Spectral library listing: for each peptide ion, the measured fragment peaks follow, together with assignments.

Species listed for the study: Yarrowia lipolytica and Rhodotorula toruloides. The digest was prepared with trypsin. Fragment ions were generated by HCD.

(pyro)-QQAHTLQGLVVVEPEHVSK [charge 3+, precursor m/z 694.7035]
171.148: 13% internal-VV-CO | 199.142: 11% internal-VV | 215.137: 14% internal-TL | 229.116: 5% internal-VE | 234.142: 6% y(2) | 243.132: 18%
348.686: 13% y(6)^2 | 395.696: 8% b(7)^2 | 404.201: 11% y(7)-H2O^2 | 424.205: 31% b(8)^2 | 448.195: 7% b(4) | 462.741: 12% y(8)^2
463.231: 9% internal-PEHV | 466.750: 8% | 470.270: 8% y(4) | 480.747: 26% b(9)^2 | 512.277: 14% y(9)^2 | 530.282: 39% b(10)^2
549.242: 8% b(5) | 579.815: 15% b(11)^2 | 592.270: 6% | 662.326: 11% b(6) | 691.339: 8% | 696.366: 100% y(6)
790.389: 20% b(7) | 807.400: 18% y(7)-H2O | 825.410: 55% y(7) | 847.405: 90% b(8) | 859.456: 6% | 860.457: 8%
924.478: 79% y(8) | 932.488: 9% a(9) | 960.490: 95% b(9) | 1023.546: 60% y(9) | 1059.557: 96% b(10) | 1074.552: 5%
1122.618: 21% y(10) | 1145.589: 15% | 1158.627: 34% b(11) | 1257.699: 7% b(12)
Conf.: confident

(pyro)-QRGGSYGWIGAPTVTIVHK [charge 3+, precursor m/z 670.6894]
130.065: 8% | 159.091: 25% imm. W | 171.112: 10% internal-IG | 242.149: 7% internal-IGA | 284.171: 8% y(2) | 316.114: 7%
383.193: 9% | 411.189: 7% | 424.199: 17% | 429.199: 9% | 438.194: 27% b(8)^2 | 447.774: 60% y(8)^2
482.225: 8% | 494.736: 13% b(9)^2 | 509.249: 9% | 523.246: 26% b(10)^2 | 541.299: 7% | 557.257: 13%
558.765: 7% b(11)^2 | 571.275: 13% | 597.372: 10% y(5) | 632.279: 10% b(6) | 642.346: 13% | 652.339: 15%
689.300: 45% b(7) | 696.438: 9% y(6) | 797.487: 12% y(7) | 813.482: 37% | 847.383: 11% a(8) | 859.406: 9%
875.379: 100% b(8) | 894.540: 97% y(8) | 912.551: 9% | 965.576: 9% y(9) | 988.463: 14% b(9) | 1022.598: 61% y(10)
1045.484: 39% b(10) | 1088.526: 12% a(11) | 1116.520: 40% b(11) | 1135.685: 8% y(11)
Conf.: confident

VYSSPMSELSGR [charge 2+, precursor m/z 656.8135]
110.070: 12% | 129.101: 15% | 136.075: 30% imm. Y | 147.112: 8% | 175.118: 20% y(1) | 178.313: 10%
178.331: 6% | 235.143: 53% a(2) | 263.138: 27% b(2) | 340.162: 6% | 362.182: 36% | 419.191: 8% b(4)-H2O
438.716: 23% y(8)^2 | 457.237: 7% | 481.255: 15% | 482.237: 8% y(9)^2 | 498.237: 10% | 509.250: 59%
526.230: 16% | 543.259: 14% | 552.208: 12% | 567.290: 10% | 568.268: 6% | 585.308: 6%
593.310: 7% | 611.322: 12% | 621.293: 8% | 628.331: 27% | 638.327: 23% | 638.800: 6%
639.313: 18% | 647.324: 11% | 647.810: 11% precursor-H2O^2 | 648.330: 12% y(6) | 665.293: 8% b(6) | 779.361: 7% y(7)
876.423: 75% y(8) | 963.453: 24% y(9) | 1050.485: 100% y(10) | 1213.542: 7% y(11)
Conf.: confident